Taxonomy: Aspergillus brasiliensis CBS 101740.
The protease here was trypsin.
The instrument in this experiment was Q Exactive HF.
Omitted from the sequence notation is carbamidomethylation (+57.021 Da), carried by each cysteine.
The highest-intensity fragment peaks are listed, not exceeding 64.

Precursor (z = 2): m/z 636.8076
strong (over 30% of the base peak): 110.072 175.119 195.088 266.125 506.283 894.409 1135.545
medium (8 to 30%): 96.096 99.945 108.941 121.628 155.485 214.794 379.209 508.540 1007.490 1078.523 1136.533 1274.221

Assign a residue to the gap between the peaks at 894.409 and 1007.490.
Here the gap is 113.081, a match for leucine or isoleucine (L/I) with its residue mass of 113.084.

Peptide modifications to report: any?
No reportable modification.

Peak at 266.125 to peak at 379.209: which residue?
The peaks are 113.084 apart, matching leucine or isoleucine (L/I) with residue mass 113.084.

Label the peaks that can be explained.
  175.119 y1
  506.283 y4
  894.409 y8
  1007.490 y9
  1078.523 y10
  1135.545 y11
  195.088 b2
  266.125 b3
  379.209 b4
  110.072 imm. H

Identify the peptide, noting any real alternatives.
HGALSGDEPPHR
Confidence in the match: very strong
Next best: none close

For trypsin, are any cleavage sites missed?
No site was missed.